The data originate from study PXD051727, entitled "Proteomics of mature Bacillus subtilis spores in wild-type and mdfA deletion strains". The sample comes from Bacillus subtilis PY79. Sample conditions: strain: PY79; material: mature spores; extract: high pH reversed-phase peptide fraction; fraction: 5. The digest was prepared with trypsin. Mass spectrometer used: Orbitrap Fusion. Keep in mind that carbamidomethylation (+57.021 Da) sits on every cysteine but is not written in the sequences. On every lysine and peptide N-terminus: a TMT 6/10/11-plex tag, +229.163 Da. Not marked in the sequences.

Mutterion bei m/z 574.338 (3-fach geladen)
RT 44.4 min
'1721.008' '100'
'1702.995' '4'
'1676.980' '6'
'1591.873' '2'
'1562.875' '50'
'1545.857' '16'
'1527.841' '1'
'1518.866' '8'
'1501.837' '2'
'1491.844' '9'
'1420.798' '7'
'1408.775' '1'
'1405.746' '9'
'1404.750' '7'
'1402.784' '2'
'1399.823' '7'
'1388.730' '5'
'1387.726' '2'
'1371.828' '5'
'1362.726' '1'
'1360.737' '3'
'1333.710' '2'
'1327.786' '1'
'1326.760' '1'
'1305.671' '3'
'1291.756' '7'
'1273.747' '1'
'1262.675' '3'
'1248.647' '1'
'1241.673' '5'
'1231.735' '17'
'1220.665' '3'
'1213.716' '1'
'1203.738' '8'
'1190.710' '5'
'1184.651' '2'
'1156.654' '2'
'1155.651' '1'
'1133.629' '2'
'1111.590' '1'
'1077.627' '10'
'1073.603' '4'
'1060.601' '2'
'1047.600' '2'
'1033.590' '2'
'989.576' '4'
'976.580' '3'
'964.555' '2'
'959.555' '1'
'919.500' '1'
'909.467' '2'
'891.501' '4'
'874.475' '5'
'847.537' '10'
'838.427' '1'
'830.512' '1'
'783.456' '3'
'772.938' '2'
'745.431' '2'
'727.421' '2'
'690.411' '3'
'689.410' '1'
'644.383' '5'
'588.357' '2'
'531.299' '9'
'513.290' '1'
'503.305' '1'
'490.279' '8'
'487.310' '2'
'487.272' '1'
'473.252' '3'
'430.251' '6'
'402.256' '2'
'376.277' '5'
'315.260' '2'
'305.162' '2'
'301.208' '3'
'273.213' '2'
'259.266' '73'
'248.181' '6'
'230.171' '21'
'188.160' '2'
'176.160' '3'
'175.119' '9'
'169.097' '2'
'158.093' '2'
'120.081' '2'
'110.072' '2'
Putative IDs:
* AETITEKPAFR: 0.99
PTMs: only the fixed ones; Molecular formula: C72[13C]8H131N17[15N]2O22; Monoisotopic mass: 1719.9925 Da; Matched intensity: 49%; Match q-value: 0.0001; Organism: Bacillus subtilis; Measured neutral mass: 1719.992 Da
Assigned peaks:
120.08: imm. F
158.09: y1-17
175.12: y1
230.17: whole tag
273.21: a1
301.21: b1
305.16: y2-17
402.26: a2
430.25: b2
473.25: y4-17
490.28: y4
503.31: a3
513.29: b3-18
531.30: b3
588.36: int(TEK)
644.38: b4
727.42: b5-18
745.43: b5
830.51: y5-17
847.54: y5
874.48: b6
959.56: y6-17
976.58: y6
1060.60: y7-17
1077.63: y7
1190.71: y8
1203.74: a7
1213.72: b7-18
1231.74: b7
1273.75: y9-18
1291.76: y9
1371.83: a9
1399.82: b9
1402.78: y10-18
1420.80: y10
1721.01: prec